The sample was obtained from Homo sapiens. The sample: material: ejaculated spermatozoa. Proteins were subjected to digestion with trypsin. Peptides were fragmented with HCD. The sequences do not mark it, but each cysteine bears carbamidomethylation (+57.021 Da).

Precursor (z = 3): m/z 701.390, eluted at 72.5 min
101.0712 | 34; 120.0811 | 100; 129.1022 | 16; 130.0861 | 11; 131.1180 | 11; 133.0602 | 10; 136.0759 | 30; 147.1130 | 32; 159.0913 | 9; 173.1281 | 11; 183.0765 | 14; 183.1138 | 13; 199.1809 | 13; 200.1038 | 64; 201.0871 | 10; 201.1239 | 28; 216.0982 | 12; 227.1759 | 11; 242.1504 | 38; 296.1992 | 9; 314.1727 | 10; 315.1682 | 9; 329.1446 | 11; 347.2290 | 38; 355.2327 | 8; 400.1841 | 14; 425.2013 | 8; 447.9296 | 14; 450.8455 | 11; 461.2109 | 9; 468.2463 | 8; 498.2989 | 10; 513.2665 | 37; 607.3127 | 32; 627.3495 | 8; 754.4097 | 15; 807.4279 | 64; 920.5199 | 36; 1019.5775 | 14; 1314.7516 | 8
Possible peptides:
  AQEALLQLSQVLSLMETVK with an M+1 precursor, 90%
Modified residues: none | Monoisotopic mass: 2100.1500 Da | Share of listed intensity explained: 71% | From protein: Perilipin-3 (PLIN3, O60664)
Ion assignments:
101.0712 | 34 immonium Q; 120.0811 | 100 ?; 129.1022 | 16 y1-H2O; 130.0861 | 11 y1-NH3; 131.1180 | 11 ?; 133.0602 | 10 ?; 136.0759 | 30 ?; 147.1130 | 32 y1; 159.0913 | 9 ?; 173.1281 | 11 int LS-CO; 183.0765 | 14 b2-NH3; 183.1138 | 13 int LS-H2O; 199.1809 | 13 int LL-CO; 200.1038 | 64 b2; 201.0871 | 10 int EA; 201.1239 | 28 int LS; 216.0982 | 12 int SQ; 227.1759 | 11 int LL; 242.1504 | 38 int LQ; 296.1992 | 9 ?; 314.1727 | 10 int EAL; 315.1682 | 9 int SQV; 329.1446 | 11 b3; 347.2290 | 38 y3; 355.2327 | 8 int LLQ; 400.1841 | 14 b4; 425.2013 | 8 ?; 447.9296 | 14 ?; 450.8455 | 11 ?; 461.2109 | 9 ?; 468.2463 | 8 ?; 498.2989 | 10 ?; 513.2665 | 37 b5; 607.3127 | 32 y5; 627.3495 | 8 ?; 754.4097 | 15 b7; 807.4279 | 64 y7; 920.5199 | 36 y8; 1019.5775 | 14 y9; 1314.7516 | 8 ?